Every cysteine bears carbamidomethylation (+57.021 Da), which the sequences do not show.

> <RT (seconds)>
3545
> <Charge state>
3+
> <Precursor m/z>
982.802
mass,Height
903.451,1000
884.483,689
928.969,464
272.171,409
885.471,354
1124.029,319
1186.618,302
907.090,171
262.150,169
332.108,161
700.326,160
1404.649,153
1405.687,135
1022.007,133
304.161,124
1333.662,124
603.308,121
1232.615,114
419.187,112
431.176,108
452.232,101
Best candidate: LDPTCLGM(ox)ADPASVGNVETVPATKEDSR (0.60) or something else (0.40)
What each peak is:
262.150 y2 +SR
903.451 y8
452.232 y8++
1232.615 y11 +ETV
928.969 y18++
1022.007 y20++ +AD
1124.029 y22++ +GM(ox)
700.326 b6
Probable second peptide in the scan: TDDVEAM(ox)SSQPALALDER [z=2] - y2 304.161, b3 332.108, y3 419.187, b4 431.176, y5 603.308, y8 884.483

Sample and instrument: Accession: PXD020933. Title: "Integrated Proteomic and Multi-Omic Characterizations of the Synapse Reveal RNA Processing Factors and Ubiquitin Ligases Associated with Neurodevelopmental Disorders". Species in the dataset: Homo sapiens and Mus musculus. Enzyme: trypsin. Setup: Q Exactive, HCD.